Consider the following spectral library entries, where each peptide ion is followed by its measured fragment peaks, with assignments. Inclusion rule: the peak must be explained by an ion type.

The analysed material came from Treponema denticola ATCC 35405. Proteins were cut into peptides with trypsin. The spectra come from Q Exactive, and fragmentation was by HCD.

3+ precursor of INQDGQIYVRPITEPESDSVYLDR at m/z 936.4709
136.076 44 imm(Y)
175.119 92 y1
186.089 13 GQ internal
199.109 13 EP-28 internal
211.109 14 b2-17
215.140 17 IT internal
216.099 12 QD-28 internal
227.104 14 EP internal
228.135 39 b2
242.150 37 QI internal
243.110 30 NQ internal
244.094 14 QD internal
301.116 15 QDG internal
356.193 54 b3
566.297 17 y4
752.395 62 y6
888.947 28 y15^2
938.477 24 y16^2
954.454 25 y8
1020.010 100 y17^2
1076.552 61 y18^2
1140.586 17 y19^2
1169.093 85 y20^2
1180.548 61 y10
1226.614 46 y21^2
1290.647 27 y22^2
1347.669 12 y23^2
1410.655 15 y12
1620.775 29 y14
Estimated probability: 99%

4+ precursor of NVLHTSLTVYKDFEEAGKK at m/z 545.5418
120.081 22 imm(F)
129.102 100 y1-18
130.087 21 y1-17
136.076 35 imm(Y)
147.113 26 y1
186.124 54 a2
214.119 8 b2
275.208 5 y2
332.231 9 y3
403.266 13 y4
514.303 4 y5-18
526.274 7 y9^2
532.313 7 y5
607.808 9 y10^2
634.331 5 b6-18
661.356 6 y6
808.417 11 y7
848.472 8 b8-18
905.438 5 y8-18
923.448 24 y8
1051.541 7 y9
1214.608 6 y10
Estimated probability: 99%

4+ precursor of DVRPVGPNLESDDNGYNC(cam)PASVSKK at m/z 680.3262
127.087 8 GP-28 internal
129.102 67 y1-18
130.086 16 y1-17
133.043 12 imm(C(cam))
136.076 48 imm(Y)
141.102 9 PA-28 internal
147.113 33 y1
155.081 8 GP internal
169.097 8 PA internal
169.134 11 PV-28 internal
187.108 41 a2
197.129 7 PV internal
203.066 9 SD internal
212.103 18 PN internal
215.103 9 b2
216.134 22 SK internal
256.130 7 PAS internal
269.125 15 GPN internal
275.082 10 NC(cam) internal
275.208 11 y2
361.204 9 b7^2
362.240 36 y3
371.204 40 b3
418.226 9 b8^2
461.313 11 y4
474.769 13 b9^2
539.333 18 a5
548.345 23 y5
567.326 31 b5
570.324 10 PASVSK internal
596.352 11 a6
605.798 7 y11^2
619.375 9 y6
624.347 100 b6
662.820 8 y12^2
663.321 10 y12^2+i
716.431 67 y7
807.451 19 a8
821.364 11 y15^2
835.442 92 b8
876.464 19 y8
920.532 13 a9
948.530 10 b9
990.505 31 y9
1210.593 12 y11
Estimated probability: 99%